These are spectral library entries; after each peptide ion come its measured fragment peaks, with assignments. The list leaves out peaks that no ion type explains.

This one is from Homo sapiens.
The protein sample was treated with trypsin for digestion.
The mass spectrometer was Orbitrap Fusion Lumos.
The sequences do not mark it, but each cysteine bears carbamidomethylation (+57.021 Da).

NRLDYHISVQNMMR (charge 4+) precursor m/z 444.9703
[400.196,999] = b6++
[500.256,986] = b8++
[306.159,939] = y2
[551.243,636] = y4
[662.322,620] = b5
[799.383,610] = b6
[499.263,534] = b4
[175.119,518] = y1
[437.201,384] = y3
[456.738,361] = b7++
[534.216,340] = y4-NH3
[540.784,298] = b9-H2O++
[173.128,159] = int. IS-CO
[289.133,135] = y2-NH3
[201.123,129] = int. IS
[613.818,117] = b10++
[301.130,111] = int. YH
[912.468,104] = b7
[158.092,98] = y1-NH3
[549.790,94] = b9++
[884.473,66] = a7
Probability: 0.99

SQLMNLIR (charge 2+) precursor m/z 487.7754
[759.449,999] = y6
[216.098,541] = b2
[646.367,520] = y5
[175.119,229] = y1
[515.328,222] = y4
[870.479,113] = y7-NH3
[228.134,91] = int. NL
[329.182,85] = b3
[199.071,60] = b2-NH3
[288.203,60] = y2
[359.175,54] = int. LMN
[401.286,46] = y3
[188.103,30] = a2
[198.087,27] = b2-H2O
[271.176,24] = y2-NH3
[742.421,22] = y6-NH3
[472.261,22] = int. LMNL
[498.299,21] = y4-NH3
[104.053,20] = immonium M
[246.090,19] = int. MN
Probability: 0.99

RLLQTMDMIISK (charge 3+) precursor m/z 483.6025
[129.102,999] = y1-H2O
[147.112,937] = y1
[706.379,905] = y6
[511.336,775] = b4
[234.145,763] = y2
[612.384,744] = b5
[383.276,593] = b3
[347.228,556] = y3
[858.446,384] = b7
[584.392,361] = a5
[594.374,359] = b5-H2O
[130.086,341] = y1-NH3
[270.193,312] = b2
Probability: 0.99